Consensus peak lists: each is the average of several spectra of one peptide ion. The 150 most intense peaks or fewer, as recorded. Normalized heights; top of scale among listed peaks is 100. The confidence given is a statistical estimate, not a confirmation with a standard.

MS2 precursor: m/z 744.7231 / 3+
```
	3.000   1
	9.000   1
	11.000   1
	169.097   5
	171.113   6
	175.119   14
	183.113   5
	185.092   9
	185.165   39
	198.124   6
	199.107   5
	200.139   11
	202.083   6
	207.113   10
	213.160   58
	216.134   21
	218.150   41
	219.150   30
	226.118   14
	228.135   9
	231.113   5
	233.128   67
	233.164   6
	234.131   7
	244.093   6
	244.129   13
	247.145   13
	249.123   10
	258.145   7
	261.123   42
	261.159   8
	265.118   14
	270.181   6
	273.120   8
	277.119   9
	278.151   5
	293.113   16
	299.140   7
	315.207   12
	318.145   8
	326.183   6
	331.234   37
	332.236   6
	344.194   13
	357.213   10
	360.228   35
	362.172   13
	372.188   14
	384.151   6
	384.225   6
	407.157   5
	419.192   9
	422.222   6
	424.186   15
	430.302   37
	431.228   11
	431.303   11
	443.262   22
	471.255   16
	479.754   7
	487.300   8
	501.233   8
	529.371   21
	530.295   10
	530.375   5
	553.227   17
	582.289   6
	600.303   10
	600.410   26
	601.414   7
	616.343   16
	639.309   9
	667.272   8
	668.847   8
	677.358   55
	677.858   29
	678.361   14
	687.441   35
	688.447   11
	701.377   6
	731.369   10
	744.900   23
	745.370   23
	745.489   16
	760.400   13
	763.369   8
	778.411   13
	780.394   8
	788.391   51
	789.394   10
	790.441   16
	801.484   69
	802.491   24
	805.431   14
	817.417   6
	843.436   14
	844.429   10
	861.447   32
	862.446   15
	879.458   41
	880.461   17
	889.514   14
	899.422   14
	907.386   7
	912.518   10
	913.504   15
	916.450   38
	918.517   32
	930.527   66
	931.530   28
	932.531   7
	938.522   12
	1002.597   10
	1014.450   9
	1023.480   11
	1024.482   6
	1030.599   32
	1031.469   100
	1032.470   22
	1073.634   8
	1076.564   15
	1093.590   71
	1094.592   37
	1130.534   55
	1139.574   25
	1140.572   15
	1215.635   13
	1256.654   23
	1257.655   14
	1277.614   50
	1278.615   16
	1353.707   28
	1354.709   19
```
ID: SKQVSFTTPYYENSAVVIAK - 99%
PTMs: none
Elemental formula: C102H158N24O32
Calculated mass: 2231.1474 Da
Share of listed intensity explained: 47%
Marked peaks: y2 at 218.150; y3 at 331.234; y4 at 430.302; y5 at 529.371; y6 at 600.410; y7 at 687.441; y8 at 801.484; y9 at 930.527; y10 at 1093.590; y11 at 1256.654; y12 at 1353.707; b2 at 216.134; b3 at 344.194; b4 at 443.262; b5 at 530.295; b6 at 677.358; b7 at 778.411; b8 at 879.458; b10 at 1139.574; y2-H2O at 200.139; y9-H2O at 912.518; y9-NH3 at 913.504; y10-NH3 at 1076.564; y12-NH3^2 at 668.847; b2-H2O at 198.124; b2-NH3 at 199.107; b3-H2O at 326.183; b7-H2O at 760.400; b8-H2O at 861.447; b8-H2O^2 at 431.228; b9-H2O^2 at 479.754; SAV internal at 258.145; AVV internal at 270.181; NSA internal at 273.120; SAVV internal at 357.213; TPY internal at 362.172; NSAV internal at 372.188; YEN internal at 407.157; PYY internal at 424.186; PYYE internal at 553.227; PYYEN internal at 667.272; y3 iso1 at 332.236; y4 iso1 at 431.303; y5 iso1 at 530.375; y6 iso1 at 601.414; b6 iso1 at 678.361; y7 iso1 at 688.447; y8 iso1 at 802.491; b8-H2O iso1 at 862.446; b8 iso1 at 880.461; y9 iso1 at 931.530; y9 iso2 at 932.531; y10 iso1 at 1094.592; b10 iso1 at 1140.572; y11 iso1 at 1257.655; y12 iso1 at 1354.709

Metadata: Taxonomy: Escherichia coli. Which fragmentation method? HCD.